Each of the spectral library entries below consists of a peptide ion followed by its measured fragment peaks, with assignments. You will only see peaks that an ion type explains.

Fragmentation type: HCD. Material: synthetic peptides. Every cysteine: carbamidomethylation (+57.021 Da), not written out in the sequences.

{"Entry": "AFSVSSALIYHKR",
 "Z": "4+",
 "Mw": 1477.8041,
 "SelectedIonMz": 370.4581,
 "productMz": [120.081, 603.335, 175.119, 110.071, 191.118, 159.113, 440.274, 716.420, 288.134, 136.075, 157.133, 303.211, 302.169, 228.096, 219.112, 301.129, 220.640, 185.128, 266.160, 217.096, 829.505, 187.107, 286.187, 423.245, 306.146, 246.107, 207.112, 358.715, 272.161, 158.092, 131.081, 159.076, 586.314, 235.107, 273.134, 987.568],
 "int": [1000, 599, 402, 340, 304, 294, 292, 285, 229, 167, 153, 134, 132, 124, 116, 115, 104, 102, 98, 80, 78, 73, 73, 72, 70, 70, 69, 65, 63, 60, 55, 55, 50, 45, 41, 39],
 "ion": ["F immonium", "y4", "y1", "H immonium", "a2", "int. SV-CO", "y3", "y5", "b3-H2O", "Y immonium", "int. AL-CO", "y2", "y4++", "int. SSA-H2O", "b2", "int. YH", "y3++", "int. AL", "int. HK", "int. FS-H2O", "y6", "int. SV", "y2-NH3", "y3-NH3", "b3", "int. SSA", "int. FS-CO", "y5++", "int. SAL", "y1-NH3", "int. SA-CO", "int. SA", "y4-NH3", "int. FS", "int. YH-CO", "y8"]}
Chance of being right: 99%

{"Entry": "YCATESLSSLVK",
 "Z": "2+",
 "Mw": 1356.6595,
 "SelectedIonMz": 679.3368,
 "productMz": [1034.573, 324.101, 963.536, 136.076, 733.445, 862.488, 597.805, 395.138, 296.106, 670.333, 533.329, 588.799, 1194.602, 147.113, 1016.563, 646.414, 446.298, 232.075, 496.187, 246.181, 478.175, 204.080, 607.215, 333.123, 625.228, 359.265, 945.524, 130.086, 315.112, 508.784, 129.102, 462.166, 844.483, 473.267, 468.189, 133.043, 1094.484, 597.232],
 "int": [1000, 691, 449, 358, 243, 221, 172, 170, 170, 142, 114, 107, 87, 74, 74, 66, 55, 51, 51, 46, 46, 28, 26, 25, 24, 23, 20, 18, 17, 17, 16, 16, 16, 14, 12, 11, 11, 10],
 "ion": ["y10", "b2", "y9", "Y immonium", "y7", "y8", "y11++", "b3", "a2", "precursor-H2O++", "y5", "y11-H2O++", "y11", "y1", "y10-H2O", "y6", "y4", "int. CA", "b4", "y2", "b4-H2O", "int. CA-CO", "b5-H2O", "int. CAT", "b5", "y3", "y9-H2O", "y1-NH3", "int. CAT-H2O", "y10-H2O++", "y1-H2O", "int. CATE", "y8-H2O", "y9-H2O++", "a4", "C(cam) immonium", "b10-H2O", "a5"]}
Chance of being right: 99%